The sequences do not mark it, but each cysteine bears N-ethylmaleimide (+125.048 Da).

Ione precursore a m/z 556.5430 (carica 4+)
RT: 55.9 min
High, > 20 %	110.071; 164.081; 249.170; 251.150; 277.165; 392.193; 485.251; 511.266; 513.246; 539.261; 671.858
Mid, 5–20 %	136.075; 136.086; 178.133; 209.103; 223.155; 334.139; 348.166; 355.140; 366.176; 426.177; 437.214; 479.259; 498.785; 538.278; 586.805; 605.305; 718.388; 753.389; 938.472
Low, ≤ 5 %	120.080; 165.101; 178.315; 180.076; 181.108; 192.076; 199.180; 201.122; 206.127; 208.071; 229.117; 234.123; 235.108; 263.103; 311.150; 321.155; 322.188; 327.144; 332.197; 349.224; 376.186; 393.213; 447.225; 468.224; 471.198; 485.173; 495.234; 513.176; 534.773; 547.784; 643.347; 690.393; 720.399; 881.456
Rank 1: VRDSFLYGLSQPTEEGIRR, 0.90
Modifications: none
Elemental formula: C97H155N29O31
Error: -0.7 ppm
Cleavages seen: 6 of 18
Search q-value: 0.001
Precursor neutral mass: 2222.143 Da
Stretches of unproven order: V1-F5, S10-Q11, P12-R19
Peak identities:
ion	m/z
b2-NH3^2	120.080
imm(Y)	136.075
y8^2	479.259
y9-NH3^2	534.773
y10^2	586.805
b5	605.305
y11^2	643.347
y12^2	671.858
a6	690.393
b6	718.388
y13^2	753.389
b7	881.456
b8	938.472

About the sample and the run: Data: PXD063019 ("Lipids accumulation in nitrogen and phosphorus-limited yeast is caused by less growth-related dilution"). The study covers Yarrowia lipolytica and Rhodotorula toruloides. Recorded for this sample: strain: IFO0880; material: cells; method: label-free data-dependent acquisition, Orbitrap Fusion Lumos. Proteins were digested with trypsin. The fragmentation method was HCD.